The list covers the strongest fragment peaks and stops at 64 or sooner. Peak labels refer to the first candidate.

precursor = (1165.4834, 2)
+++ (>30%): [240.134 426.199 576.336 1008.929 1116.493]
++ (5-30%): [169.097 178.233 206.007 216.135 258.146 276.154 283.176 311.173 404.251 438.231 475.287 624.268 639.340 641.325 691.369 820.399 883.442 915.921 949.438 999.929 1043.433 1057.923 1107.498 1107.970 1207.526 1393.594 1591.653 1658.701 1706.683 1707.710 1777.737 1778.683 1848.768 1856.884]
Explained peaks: 276.154 (y2 +EK), 404.251 (y3 +K), 475.287 (y4 +A), 576.336 (y5 +T), 691.369 (y6 +D), 820.399 (y7 +E), 949.438 (y8 +E), 1207.526 (y10 +EE), 1393.594 (y12 +GE), 1057.923 (y19 2+), 216.135 (b2 +SK), 641.325 (b7), 258.146 (y2-H2O), 1591.653 (y14-H3PO4), 1706.683 (y15-H3PO4), 1777.737 (y16-H3PO4), 1848.768 (y17-H3PO4), 1008.929 (y19-H3PO4 2+), 438.231 (b5-NH3), 1043.433 (b20-H3PO4 2+), 1116.493 (prec-H3PO4 2+), 169.097 (internal-PA), 240.134 (internal-PAA), 311.173 (internal-PAAA), 426.199 (internal-PAAAD)
Candidates:
1. SKPAAADS[Phospho]EGEEEEEDTAKEK, probability 99%
Mods: phosphorylation on S8
Elemental formula: C90H145N24O46P
Calculated monoisotopic mass: 2328.9482 Da
Error: +1.7 ppm
Source protein: ATP-binding cassette sub-family F member 1 (Abcf1, Q6P542)

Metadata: Organism of origin: Mus musculus. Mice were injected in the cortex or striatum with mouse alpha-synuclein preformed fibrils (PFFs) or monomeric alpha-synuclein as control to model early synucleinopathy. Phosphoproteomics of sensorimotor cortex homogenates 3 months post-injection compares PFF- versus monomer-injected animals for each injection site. Sample details: strain: C57; material: sensorimotor cortex homogenate; treatment: alpha-synuclein preformed fibrils; time: 3 months post-injection; extract: phosphopeptide enrichment (PolyMAC). The peptides come from proteins digested with trypsin. The measurements used Orbitrap Fusion Lumos as the mass spectrometer and HCD for fragmentation.